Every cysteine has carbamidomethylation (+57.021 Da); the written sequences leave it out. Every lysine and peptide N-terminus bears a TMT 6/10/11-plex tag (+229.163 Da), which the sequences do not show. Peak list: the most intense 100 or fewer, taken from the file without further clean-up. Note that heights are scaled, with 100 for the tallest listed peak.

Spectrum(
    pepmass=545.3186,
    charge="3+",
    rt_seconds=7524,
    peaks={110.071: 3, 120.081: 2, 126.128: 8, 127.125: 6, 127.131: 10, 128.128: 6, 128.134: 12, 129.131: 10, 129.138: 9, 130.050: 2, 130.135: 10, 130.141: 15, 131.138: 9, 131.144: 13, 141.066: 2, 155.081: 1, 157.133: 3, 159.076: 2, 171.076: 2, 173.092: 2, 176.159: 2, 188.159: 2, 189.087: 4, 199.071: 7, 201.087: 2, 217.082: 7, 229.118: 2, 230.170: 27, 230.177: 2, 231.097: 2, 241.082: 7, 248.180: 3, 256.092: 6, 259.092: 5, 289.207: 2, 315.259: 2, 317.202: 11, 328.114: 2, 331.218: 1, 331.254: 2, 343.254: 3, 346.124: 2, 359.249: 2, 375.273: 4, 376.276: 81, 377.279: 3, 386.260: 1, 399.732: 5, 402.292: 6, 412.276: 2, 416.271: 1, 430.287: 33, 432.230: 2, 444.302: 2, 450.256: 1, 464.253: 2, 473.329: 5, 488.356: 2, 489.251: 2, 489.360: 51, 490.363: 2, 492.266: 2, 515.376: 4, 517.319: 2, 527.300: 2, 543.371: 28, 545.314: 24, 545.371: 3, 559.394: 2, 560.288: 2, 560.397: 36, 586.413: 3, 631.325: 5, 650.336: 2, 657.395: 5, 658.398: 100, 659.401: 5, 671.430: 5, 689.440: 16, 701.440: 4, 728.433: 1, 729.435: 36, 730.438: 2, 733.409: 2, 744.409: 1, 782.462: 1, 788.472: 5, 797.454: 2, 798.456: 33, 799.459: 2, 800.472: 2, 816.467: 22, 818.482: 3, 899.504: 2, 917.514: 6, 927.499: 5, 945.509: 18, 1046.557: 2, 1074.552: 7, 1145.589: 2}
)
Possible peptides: {"SLLDASEEAIK": 0.99}
Modifications: only the fixed ones
Formula: C66[13C]8H126N14[15N]2O24
Theoretical neutral mass: 1632.9340 Da
Error: -0.0 ppm
Explained intensity: 85%
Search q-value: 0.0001
Observed mass: 1632.934 Da
Peak labels: 126.128 is reporter ion; 127.125 is reporter ion; 127.131 is reporter ion; 128.128 is reporter ion; 128.134 is reporter ion; 129.131 is reporter ion; 129.138 is reporter ion; 130.135 is reporter ion; 130.141 is reporter ion; 131.138 is reporter ion; 131.144 is reporter ion; 141.066 is internal AS-H2O; 159.076 is internal AS; 173.092 is internal EA-CO; 189.087 is internal SE-CO; 199.071 is internal SE-H2O; 201.087 is internal EA; 217.082 is internal SE; 229.118 is internal LD; 230.170 is whole tag; 231.097 is internal EE-CO; 241.082 is internal EE-H2O; 259.092 is internal EE; 289.207 is a1; 317.202 is b1; 328.114 is internal SEE-H2O; 346.124 is internal SEE; 359.249 is y1-NH3; 376.276 is y1; 377.279 is y1 13C; 402.292 is a2; 412.276 is b2-H2O; 430.287 is b2; 489.360 is y2; 490.363 is y2 13C; 515.376 is a3; 543.371 is b3; 560.397 is y3; 658.398 is b4; 659.401 is b4 13C; 671.430 is y4-H2O; 689.440 is y4; 701.440 is a5; 729.435 is b5; 730.438 is b5 13C; 788.472 is a6; 798.456 is b6-H2O; 799.459 is b6-H2O 13C; 800.472 is y5-H2O; 816.467 is b6; 818.482 is y5; 917.514 is a7; 927.499 is b7-H2O; 945.509 is b7; 1046.557 is a8; 1074.552 is b8; 1145.589 is b9

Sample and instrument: The sample comes from Sus scrofa domesticus. Experimental condition: material: lung tissue; tmt mix: control and hydrogen sulfide inhalation lung samples; fraction: fraction 4. Digest: trypsin. Spectra from Orbitrap Fusion Lumos, fragmentation method HCD.